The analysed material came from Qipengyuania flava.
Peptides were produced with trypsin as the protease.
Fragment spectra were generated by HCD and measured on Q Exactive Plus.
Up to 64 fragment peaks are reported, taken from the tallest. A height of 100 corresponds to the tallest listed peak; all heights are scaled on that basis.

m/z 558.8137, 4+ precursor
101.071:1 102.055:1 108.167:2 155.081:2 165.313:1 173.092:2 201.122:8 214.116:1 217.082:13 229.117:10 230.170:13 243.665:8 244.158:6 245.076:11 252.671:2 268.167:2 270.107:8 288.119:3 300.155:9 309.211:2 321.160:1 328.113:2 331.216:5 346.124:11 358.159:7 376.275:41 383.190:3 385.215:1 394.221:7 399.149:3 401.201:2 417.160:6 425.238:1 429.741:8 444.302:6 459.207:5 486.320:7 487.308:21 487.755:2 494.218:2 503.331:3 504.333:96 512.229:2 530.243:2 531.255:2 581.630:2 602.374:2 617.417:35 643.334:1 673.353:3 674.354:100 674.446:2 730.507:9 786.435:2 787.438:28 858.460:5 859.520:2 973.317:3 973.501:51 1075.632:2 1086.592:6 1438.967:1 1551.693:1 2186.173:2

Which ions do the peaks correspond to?
101.071 is imm(Q) | 102.055 is imm(E) | 155.081 is int(AT-H2O) | 173.092 is int(AT) | 201.122 is int(LD-CO) | 217.082 is int(TD) | 229.117 is int(LD) | 230.170 is intact tag | 244.158 is y2-NH3^2+ | 245.076 is int(DE) | 252.671 is y2^2+ | 270.107 is int(ATD-H2O) | 288.119 is int(ATD) | 300.155 is int(DLA) | 309.211 is y3^2+ | 328.113 is int(TDE-H2O) | 331.216 is b1 | 346.124 is int(TDE) | 358.159 is int(DEL) | 376.275 is y1 | 401.201 is int(DLAT) | 417.160 is int(ATDE) | 444.302 is b2 | 459.207 is int(TDEL) | 486.320 is y2-H2O | 487.308 is y2-NH3 | 504.333 is y2 | 617.417 is y3 | 674.354 is b4 | 730.507 is y4 | 787.438 is b5 | 973.501 is b7 | 1086.592 is b8

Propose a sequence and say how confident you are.
#1 [+229.1629]-TLDDLADLATDELIQK[+229.1629]	99%